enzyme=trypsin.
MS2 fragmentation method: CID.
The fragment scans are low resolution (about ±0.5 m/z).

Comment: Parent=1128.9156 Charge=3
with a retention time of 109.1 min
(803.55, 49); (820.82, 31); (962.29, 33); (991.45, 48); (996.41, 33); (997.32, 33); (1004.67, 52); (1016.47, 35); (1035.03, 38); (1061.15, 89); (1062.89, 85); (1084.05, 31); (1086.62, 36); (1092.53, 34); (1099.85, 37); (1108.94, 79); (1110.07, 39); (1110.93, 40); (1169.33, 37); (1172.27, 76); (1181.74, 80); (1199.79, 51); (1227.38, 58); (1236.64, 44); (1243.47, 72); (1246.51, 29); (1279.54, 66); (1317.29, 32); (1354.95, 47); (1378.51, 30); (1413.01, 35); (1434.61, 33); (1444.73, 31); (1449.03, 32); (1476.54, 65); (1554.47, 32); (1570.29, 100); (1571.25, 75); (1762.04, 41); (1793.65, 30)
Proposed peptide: TYITTALGGICGIIGSAYSVSLNPADSTLEAVAR
Conf.: uncertain
Other possibilities: none in contention
Precursor neutral mass: 3383.725 Da
Explained peaks:
m/z 1243.47: y12
m/z 1004.67: y20(2+)
m/z 1061.15: y21(2+)
m/z 991.45: b10
m/z 1434.61: b15
m/z 1570.29: b32(2+)
m/z 1246.51: b13-18